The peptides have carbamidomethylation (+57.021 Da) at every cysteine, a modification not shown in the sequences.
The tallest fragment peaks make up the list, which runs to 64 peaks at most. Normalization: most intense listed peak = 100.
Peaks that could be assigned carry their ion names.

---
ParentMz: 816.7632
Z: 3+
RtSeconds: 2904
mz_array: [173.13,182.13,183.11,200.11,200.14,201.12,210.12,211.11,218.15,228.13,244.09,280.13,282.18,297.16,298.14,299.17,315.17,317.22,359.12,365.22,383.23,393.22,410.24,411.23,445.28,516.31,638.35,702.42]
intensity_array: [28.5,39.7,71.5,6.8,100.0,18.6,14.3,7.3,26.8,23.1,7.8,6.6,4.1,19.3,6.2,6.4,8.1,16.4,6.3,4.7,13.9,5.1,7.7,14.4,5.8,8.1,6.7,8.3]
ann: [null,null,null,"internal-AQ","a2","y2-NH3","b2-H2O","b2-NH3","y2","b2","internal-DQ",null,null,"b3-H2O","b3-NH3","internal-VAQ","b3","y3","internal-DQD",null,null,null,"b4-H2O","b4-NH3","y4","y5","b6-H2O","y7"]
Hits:
#1 QVSLLDQDYAKDNKQSVAQVAK 90%
Elemental formula: C105H174N30O37
Calculated mass: 2447.2656 Da
Precursor error: +0.9 ppm
Order not shown by the fragments: Q1-V2, L4-Q15, S16-V17, A21-K22

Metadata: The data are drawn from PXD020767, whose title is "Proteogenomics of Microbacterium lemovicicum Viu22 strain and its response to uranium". Sample species: Microbacterium sp. LEw-1055. Sample conditions: strain: Viu22. Enzymatic digestion was performed using trypsin. What were the spectra measured on? Q Exactive HF.